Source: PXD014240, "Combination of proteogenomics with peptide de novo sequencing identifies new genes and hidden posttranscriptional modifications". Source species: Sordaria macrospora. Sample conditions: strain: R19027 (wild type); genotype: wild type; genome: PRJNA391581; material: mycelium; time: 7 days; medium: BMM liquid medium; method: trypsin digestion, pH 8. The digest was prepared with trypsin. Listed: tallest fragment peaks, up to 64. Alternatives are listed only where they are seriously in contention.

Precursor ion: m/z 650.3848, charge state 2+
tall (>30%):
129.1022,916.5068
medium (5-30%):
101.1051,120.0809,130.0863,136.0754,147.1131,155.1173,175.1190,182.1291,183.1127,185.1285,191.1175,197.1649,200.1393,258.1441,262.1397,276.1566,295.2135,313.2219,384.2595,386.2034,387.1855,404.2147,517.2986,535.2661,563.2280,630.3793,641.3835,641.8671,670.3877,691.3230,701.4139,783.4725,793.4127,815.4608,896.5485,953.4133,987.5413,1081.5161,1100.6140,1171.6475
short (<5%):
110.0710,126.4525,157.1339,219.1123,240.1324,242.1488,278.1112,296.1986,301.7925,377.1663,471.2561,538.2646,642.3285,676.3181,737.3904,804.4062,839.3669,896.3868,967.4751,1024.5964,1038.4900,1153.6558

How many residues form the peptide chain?
Residue count: 12.

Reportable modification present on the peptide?
None.

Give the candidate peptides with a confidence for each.
1) KALATNAILQEK (99%)

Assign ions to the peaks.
{"y1": 147.1131, "y2": 276.1566, "y3": 404.2147, "y4": 517.2986, "y5": 630.3793, "y6": 701.4139, "y7": 815.4608, "y8": 916.5068, "y9": 987.5413, "y10": 1100.6140, "y11": 1171.6475, "b2": 200.1393, "b3": 313.2219, "b4": 384.2595, "b7": 670.3877, "b8": 783.4725, "b9": 896.5485, "b10": 1024.5964, "b11": 1153.6558, "y1-H2O": 129.1022, "y1-NH3": 130.0863, "y2-H2O": 258.1441, "y3-H2O": 386.2034, "y3-NH3": 387.1855, "b2-H2O": 182.1291, "b2-NH3": 183.1127, "b3-H2O": 295.2135, "b3-NH3": 296.1986, "precursor-H2O(2+)": 641.3835, "precursor-NH3(2+)": 641.8671, "int. AL-CO": 157.1339, "int. AL": 185.1285, "int. LQ": 242.1488}
Apparently also in the isolation window: KAFGGYLGEDDK (2+), giving y2 262.1397, y3 377.1663, y5 563.2280, y6 676.3181, y9 953.4133, b10 1038.4900